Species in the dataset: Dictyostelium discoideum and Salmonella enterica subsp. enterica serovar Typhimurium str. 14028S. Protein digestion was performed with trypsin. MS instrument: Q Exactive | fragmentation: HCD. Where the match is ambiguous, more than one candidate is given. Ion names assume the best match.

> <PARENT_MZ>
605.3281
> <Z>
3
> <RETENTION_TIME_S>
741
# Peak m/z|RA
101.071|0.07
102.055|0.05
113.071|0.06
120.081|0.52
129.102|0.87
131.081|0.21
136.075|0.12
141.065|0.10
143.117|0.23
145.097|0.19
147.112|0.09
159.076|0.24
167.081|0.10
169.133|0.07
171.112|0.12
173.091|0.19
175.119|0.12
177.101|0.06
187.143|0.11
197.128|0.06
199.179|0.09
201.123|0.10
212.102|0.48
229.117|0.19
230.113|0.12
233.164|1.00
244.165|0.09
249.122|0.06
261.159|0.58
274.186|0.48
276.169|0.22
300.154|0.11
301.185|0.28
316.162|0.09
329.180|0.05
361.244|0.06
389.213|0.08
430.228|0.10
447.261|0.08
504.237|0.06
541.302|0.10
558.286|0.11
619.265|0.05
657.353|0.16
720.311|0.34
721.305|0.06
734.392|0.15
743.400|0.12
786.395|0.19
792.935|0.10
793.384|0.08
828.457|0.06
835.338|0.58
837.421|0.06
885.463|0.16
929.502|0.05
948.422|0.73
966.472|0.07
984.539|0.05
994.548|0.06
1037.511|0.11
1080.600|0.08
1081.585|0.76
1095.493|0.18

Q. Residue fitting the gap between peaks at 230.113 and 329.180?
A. The gap is 99.067, which matches valine (V), residue mass 99.068.

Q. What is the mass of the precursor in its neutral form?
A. With 1.00728 as the proton mass, (m/z − 1.00728) × 3 = 1812.962 Da.

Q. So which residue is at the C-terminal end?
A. Residue: lysine (K).

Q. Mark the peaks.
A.
mz,ion
101.071,imm. Q
102.055,imm. E
120.081,imm. F
129.102,y1-18
131.081,a2
141.065,b2-18
147.112,y1
159.076,b2
212.102,b3-18
230.113,b3
244.165,y2
300.154,int. AVE
301.185,y3
329.180,b4
430.228,y4
558.286,y5
657.353,y6
734.392,y13-18^2+
743.400,y13^2+
786.395,y7
792.935,y14^2+
828.457,y15^2+
885.463,y8
929.502,b9
984.539,y9
1081.585,y10

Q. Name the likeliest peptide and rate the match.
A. ASAVEFKPVVQ[+0.9840]VQEGPK
Posterior probability: 99%
Other candidates: none